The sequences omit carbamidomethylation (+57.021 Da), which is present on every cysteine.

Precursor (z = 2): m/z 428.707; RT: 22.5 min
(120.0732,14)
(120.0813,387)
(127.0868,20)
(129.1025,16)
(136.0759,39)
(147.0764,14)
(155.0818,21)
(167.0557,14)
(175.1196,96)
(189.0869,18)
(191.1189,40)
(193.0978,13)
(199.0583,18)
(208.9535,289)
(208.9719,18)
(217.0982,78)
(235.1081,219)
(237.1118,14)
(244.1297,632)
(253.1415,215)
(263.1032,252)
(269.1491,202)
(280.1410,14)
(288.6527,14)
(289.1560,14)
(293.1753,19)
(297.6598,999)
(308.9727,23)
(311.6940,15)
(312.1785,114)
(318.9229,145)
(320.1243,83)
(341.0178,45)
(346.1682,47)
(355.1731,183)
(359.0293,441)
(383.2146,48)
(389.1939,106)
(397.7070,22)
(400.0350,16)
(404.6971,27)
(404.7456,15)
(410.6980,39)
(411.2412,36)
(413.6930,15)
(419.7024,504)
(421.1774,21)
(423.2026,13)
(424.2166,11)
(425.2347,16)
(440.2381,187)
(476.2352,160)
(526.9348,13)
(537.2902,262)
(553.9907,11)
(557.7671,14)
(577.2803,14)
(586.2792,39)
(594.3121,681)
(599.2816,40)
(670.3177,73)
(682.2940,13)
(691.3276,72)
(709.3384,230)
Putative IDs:
  FDGPGAHR - 99%
Cleavages seen: 7 of 7
Source protein: Gastrin/cholecystokinin type B receptor (CCKBR, P32239)
Location: 358-365
Organism: Homo sapiens
Order not shown by the fragments: none
Fragment annotation:
ion	m/z
y1 +R	175.1196
y2 +H	312.1785
y3 +A	383.2146
y4 +G	440.2381
y5 +P	537.2902
y5(2+)	269.1491
y6 +G	594.3121
y6(2+)	297.6598
y7 +D	709.3384
y7(2+)	355.1731
b2 +FD	263.1032
b3 +G	320.1243
b7	682.2940
y6-17	577.2803
y7-18	691.3276
y7-18(2+)	346.1682
a2	235.1081
precursor-18(2+)	419.7024
internal GP-28	127.0868
internal GP	155.0818
immonium F	120.0813

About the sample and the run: The sample comes from Homo sapiens. Fragment ions were generated by HCD.